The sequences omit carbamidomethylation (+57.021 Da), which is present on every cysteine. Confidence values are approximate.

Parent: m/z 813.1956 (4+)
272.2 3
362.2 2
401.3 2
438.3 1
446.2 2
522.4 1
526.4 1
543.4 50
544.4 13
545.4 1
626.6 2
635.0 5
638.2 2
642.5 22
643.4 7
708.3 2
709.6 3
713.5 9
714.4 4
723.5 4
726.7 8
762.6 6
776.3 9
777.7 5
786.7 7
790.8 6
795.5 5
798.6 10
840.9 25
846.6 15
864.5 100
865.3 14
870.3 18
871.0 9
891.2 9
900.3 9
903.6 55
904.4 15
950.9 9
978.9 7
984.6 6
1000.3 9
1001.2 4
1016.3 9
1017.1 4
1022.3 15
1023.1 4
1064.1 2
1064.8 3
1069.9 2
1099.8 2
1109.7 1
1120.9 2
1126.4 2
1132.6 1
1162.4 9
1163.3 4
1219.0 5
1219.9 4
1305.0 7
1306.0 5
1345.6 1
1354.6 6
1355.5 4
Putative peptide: SVLTPLRGDVASCNTQVAEKPVLTAVPGITR (near certain, 99%)
Mods: only the fixed ones; Molecular formula: C140H241N41O45S; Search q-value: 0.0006; Residues the ladder does not order: S1-V2, L3-T4, P5-A11, S12-T15, A18-E19, K20-V22, G28-R31
Fragment matches: 864.5 [b25-H2O 3+ or b25-NH3 3+]; 903.6 [b26 3+]; 543.4 [y5]; 642.5 [y6]; 870.3 [b25 3+]; 846.6 [b24 3+]; 1022.3 [y29 3+]; 544.4 [y5 M+1]; 776.3 [y15 2+]; 1162.4 [b22 2+]; 1000.3 [b19 2+]; 950.9 [y27 3+]; 713.5 [y7]; 900.3 [b17 2+]; 643.4 [y6 M+1]; 1305.0 [b25 2+]; 786.7 [b15 2+]; 1354.6 [b26 2+]; 777.7 [b15-H2O 2+]; 1219.0 [b23 2+]; 714.4 [y7 M+1]; 446.2 [y4]; 1109.7 [b11]

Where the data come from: The study covers Homo sapiens and Mus musculus. Proteins were cut into peptides with trypsin. Expect fragment mass errors of up to 0.5 m/z.